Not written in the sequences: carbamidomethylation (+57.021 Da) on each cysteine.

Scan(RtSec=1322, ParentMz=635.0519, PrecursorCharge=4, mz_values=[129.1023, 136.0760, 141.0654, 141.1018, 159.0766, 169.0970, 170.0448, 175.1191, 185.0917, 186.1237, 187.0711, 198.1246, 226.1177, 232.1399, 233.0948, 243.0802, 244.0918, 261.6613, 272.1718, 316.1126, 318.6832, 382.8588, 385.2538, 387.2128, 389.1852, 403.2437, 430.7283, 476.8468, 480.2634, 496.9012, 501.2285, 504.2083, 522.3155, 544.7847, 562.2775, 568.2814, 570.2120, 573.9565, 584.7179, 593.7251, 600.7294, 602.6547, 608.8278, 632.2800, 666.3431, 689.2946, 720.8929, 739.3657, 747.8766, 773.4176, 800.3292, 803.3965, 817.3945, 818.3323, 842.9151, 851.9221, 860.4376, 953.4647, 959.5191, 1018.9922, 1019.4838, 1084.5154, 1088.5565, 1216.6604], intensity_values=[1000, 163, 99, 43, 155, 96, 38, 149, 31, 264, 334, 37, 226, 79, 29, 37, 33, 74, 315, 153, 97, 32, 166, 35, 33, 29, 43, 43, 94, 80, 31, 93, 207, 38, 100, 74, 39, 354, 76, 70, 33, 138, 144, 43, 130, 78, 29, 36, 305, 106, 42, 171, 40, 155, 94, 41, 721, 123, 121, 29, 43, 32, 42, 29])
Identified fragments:
573.9565	y14+++
187.0711	internal GE
272.1718	y2
747.8766	y12++
186.1237	b2
226.1177	b3-NH3
522.3155	y4
803.3965	y13-NH3++
385.2538	y3
136.0760	immonium Y
159.0766	internal GE-CO
818.3323	b8
316.1126	internal GEE
175.1191	y1
608.8278	y10++
666.3431	y11++
953.4647	y16++
959.5191	y8
773.4176	y6
318.6832	y5++
169.0970	b2-NH3
480.2634	y8++
504.2083	internal PQYD
689.2946	b7
261.6613	y4++
430.7283	y7++
800.3292	b8-H2O
1088.5565	y9
851.9221	y14-NH3++
544.7847	y9++
739.3657	y12-NH3++
387.2128	y6++
389.1852	internal PQY
501.2285	b5
1018.9922	y17++
1216.6604	y10
Candidate: GKGEEMGEPQYDKEVSHNHLPR
Conf.: 0.99
Close rivals: -
PTMs: none | Molecular formula: C107H165N33O37S | Monoisotopic mass: 2536.1765 Da | Precursor error: +0.8 ppm | Explained intensity: 60% | Observed mass: 2536.178 Da

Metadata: The sample analysed here came from Arabidopsis thaliana. Conditions of this sample: material: seedlings; genotype: expressing LTi6b-GFP; treatment: control bait LTi6b-GFP; time: 10 days old; extract: GFP-Trap immunoprecipitation, on-bead trypsin digest. The digesting enzyme was trypsin. Acquisition: HCD on Q Exactive.